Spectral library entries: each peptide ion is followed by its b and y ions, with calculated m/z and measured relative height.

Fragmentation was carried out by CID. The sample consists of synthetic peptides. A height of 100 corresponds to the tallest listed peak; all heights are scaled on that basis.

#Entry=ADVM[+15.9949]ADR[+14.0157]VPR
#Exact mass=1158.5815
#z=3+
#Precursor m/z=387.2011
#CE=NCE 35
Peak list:
187.071 15 b2
271.182 4 y4^2
272.172 4 y2
286.140 15 b3
328.696 6 y5^2
364.214 20 y6^2
371.240 7 y3
433.175 3 b4
437.732 52 y7^2
444.716 1 b8^2
487.266 100 y8^2
493.242 1 b9^2
504.212 1 b5
544.779 43 y9^2

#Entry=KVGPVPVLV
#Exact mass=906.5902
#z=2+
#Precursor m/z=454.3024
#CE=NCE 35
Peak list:
228.171 2 b2
231.170 39 y2
285.192 1 b3
330.239 1 y3
339.221 4 b7^2
382.245 10 b4
395.763 37 b8^2
427.292 68 y4
481.313 72 b5
578.366 1 b6
623.413 1 y6
677.434 65 b7
680.434 6 y7
790.519 100 b8

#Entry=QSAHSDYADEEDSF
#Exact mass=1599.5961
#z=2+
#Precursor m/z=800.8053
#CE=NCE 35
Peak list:
253.118 4 y2
368.145 4 y3
395.162 1 b7^2
424.194 5 b4
497.188 5 y4
552.715 4 b10^2
617.236 14 b11^2
626.230 15 y5
657.741 3 y11^2
674.750 40 b12^2
693.260 3 y12^2
718.266 100 b13^2
736.776 9 y13^2
741.257 13 y6
789.316 8 b7
812.294 4 y7
860.353 23 b8
975.380 27 b9
1090.385 3 y9
1104.423 22 b10
1177.417 4 y10
1233.465 21 b11
1314.476 1 y11
1348.492 13 b12
1435.524 1 b13

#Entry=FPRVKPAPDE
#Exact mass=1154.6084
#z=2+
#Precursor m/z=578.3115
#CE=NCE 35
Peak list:
245.128 5 b2
263.087 8 y2
360.140 59 y3
363.227 9 b6^2
398.745 9 b7^2
401.230 5 b3
431.177 15 y4
447.271 10 b8^2
456.251 8 y8^2
500.298 6 b4
504.777 97 y9^2
528.230 17 y5
628.393 50 b5
656.325 5 y6
725.446 8 b6
755.393 4 y7
796.483 100 b7
893.536 2 b8
911.495 3 y8
1008.547 3 y9

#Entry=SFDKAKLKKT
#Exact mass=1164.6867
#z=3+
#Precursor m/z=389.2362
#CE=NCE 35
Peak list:
120.066 7 y1
235.108 15 b2
245.173 6 y4^2
248.160 4 y2
309.221 1 y5^2
339.184 2 b6^2
344.739 3 y6^2
350.135 68 b3
376.255 6 y3
408.787 28 y7^2
459.774 7 b8^2
466.300 100 y8^2
478.230 2 b4
489.340 7 y4
523.821 43 b9^2
539.835 17 y9^2
549.267 2 b5
617.434 2 y5
677.362 2 b6
688.472 3 y6
790.446 2 b7
918.541 3 b8

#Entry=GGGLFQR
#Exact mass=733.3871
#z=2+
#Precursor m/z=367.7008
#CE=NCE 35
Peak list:
115.050 2 b2
172.072 4 b3
175.119 13 y1
282.169 2 y4^2
285.156 43 b4
303.178 21 y2
310.679 20 y5^2
339.190 4 y6^2
432.224 12 b5
450.246 100 y3
560.283 6 b6
563.330 6 y4
620.352 10 y5

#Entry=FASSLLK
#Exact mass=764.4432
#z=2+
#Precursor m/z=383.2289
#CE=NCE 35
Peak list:
147.113 3 y1
219.113 35 b2
260.197 1 y2
306.145 3 b3
373.281 2 y3
460.313 4 y4
547.345 100 y5
618.382 17 y6
619.345 7 b6

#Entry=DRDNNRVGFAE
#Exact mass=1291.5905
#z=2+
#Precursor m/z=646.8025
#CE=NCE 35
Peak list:
219.098 2 y2
272.135 5 b2
386.178 3 b6^2
387.162 7 b3
501.205 2 b4
522.256 1 y5
537.757 6 b9^2
573.276 9 b10^2
589.289 100 y10^2
615.248 3 b5
678.357 2 y6
792.400 2 y7
906.443 12 y8
1021.470 6 y9

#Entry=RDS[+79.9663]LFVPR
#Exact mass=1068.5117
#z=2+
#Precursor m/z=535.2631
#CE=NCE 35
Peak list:
175.119 9 y1
272.135 100 b2
276.613 8 b4^2
371.240 29 y3
439.134 4 b3
457.213 2 y7^2
518.309 17 y4
631.393 33 y5
699.286 22 b5
798.355 76 b6
895.407 1 b7
913.418 2 y7

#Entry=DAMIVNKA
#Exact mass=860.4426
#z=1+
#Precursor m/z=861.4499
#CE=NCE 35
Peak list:
318.112 46 b3
332.193 20 y3
431.196 100 b4
530.264 53 b5
544.345 17 y5
644.307 16 b6
675.386 13 y6
746.423 41 y7
772.402 10 b7

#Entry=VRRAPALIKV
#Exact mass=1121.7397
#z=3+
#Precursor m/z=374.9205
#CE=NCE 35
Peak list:
118.086 5 y1
236.678 1 y4^2
242.161 2 b4^2
246.181 3 y2
256.177 1 b2
272.197 1 y5^2
290.688 1 b5^2
320.723 1 y6^2
326.206 4 b6^2
356.242 4 y7^2
359.265 12 y3
382.748 8 b7^2
439.290 94 b8^2
483.315 1 b4
503.338 89 b9^2
512.343 100 y9^2

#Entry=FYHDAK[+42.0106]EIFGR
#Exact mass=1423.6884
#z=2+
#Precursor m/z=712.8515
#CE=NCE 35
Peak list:
232.140 2 y2
379.209 7 y3
448.198 9 b3
492.293 8 y4
557.786 100 y9^2
563.225 10 b4
621.336 12 y5
625.796 1 b10^2
634.262 6 b5
639.317 11 y10^2
791.441 11 y6
804.367 7 b6
862.478 22 y7
933.410 6 b7
977.505 36 y8
1046.494 9 b8
1114.564 10 y9
1193.563 5 b9
1250.584 5 b10
1277.627 2 y10

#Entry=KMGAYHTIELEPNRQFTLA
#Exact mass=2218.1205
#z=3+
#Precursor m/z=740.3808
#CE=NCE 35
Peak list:
304.187 2 y3
344.665 2 b6^2
395.189 1 b7^2
451.255 2 y4
473.759 15 y8^2
516.253 8 b9^2
538.280 2 y9^2
551.265 1 b5
572.795 16 b10^2
579.314 2 y5
594.822 2 y10^2
637.316 100 b11^2
659.344 6 y11^2
685.842 4 b12^2
688.324 4 b6
789.371 2 b7
820.914 2 b14^2
849.458 2 y7
884.944 14 b15^2
902.455 4 b8
946.510 48 y8
958.478 41 b16^2
980.500 1 y17^2
1009.002 98 b17^2
1031.498 2 b9
1046.020 22 y18^2
1065.544 6 b18^2
1075.553 5 y9
1188.637 2 y10
1273.625 6 b11
1317.680 2 y11

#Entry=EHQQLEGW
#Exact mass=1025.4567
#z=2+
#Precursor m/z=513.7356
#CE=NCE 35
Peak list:
205.097 39 y1
262.119 80 y2
267.109 3 b2
383.180 2 b6^2
391.161 27 y3
395.167 5 b3
411.691 4 b7^2
449.214 3 y7^2
504.245 91 y4
523.226 9 b4
632.304 3 y5
636.310 44 b5
760.362 4 y6
765.353 100 b6
822.374 42 b7